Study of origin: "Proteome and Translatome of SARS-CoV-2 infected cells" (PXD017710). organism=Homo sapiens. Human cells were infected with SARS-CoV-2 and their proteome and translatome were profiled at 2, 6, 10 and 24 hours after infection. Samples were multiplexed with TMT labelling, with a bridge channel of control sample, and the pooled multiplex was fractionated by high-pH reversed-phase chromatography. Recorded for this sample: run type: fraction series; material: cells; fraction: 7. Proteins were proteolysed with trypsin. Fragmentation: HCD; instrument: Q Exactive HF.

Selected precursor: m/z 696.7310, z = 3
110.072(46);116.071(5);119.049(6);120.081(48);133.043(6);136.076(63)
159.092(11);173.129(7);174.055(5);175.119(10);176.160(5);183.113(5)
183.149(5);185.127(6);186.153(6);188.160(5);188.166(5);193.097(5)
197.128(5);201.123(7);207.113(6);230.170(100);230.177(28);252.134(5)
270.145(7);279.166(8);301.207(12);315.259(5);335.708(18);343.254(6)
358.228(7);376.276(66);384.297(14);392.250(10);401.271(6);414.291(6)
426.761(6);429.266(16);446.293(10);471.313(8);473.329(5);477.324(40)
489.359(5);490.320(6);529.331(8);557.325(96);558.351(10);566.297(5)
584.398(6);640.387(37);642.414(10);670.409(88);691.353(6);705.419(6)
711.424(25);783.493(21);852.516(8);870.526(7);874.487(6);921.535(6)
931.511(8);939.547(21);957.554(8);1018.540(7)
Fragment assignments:
376.276: y1
477.324: y2
640.387: y3
711.424: y4
874.487: y5
931.511: y6
1018.540: y7
301.207: b1
358.228: b2
429.266: b3
557.325: b4
670.409: b5
783.493: b6
870.526: b7
957.554: b8
852.516: b7-H2O
939.547: b8-H2O
401.271: a3
529.331: a4
642.414: a5
173.129: internal-LS-CO
183.113: internal-LS-H2O
201.123: internal-LS
136.076: imm. Y
230.170: intact tag
Best match: (+229.16)-AGAQLLSSLSGYAYTK(+229.16) [99%]
Elemental formula: C89[13C]8H156N20[15N]2O28 | Bond coverage: 15 of 15 | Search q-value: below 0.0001 | Source protein: Protein DOP1B (DOP1B, Q9Y3R5) | Organism: Homo sapiens | Neutral mass: 2087.171 Da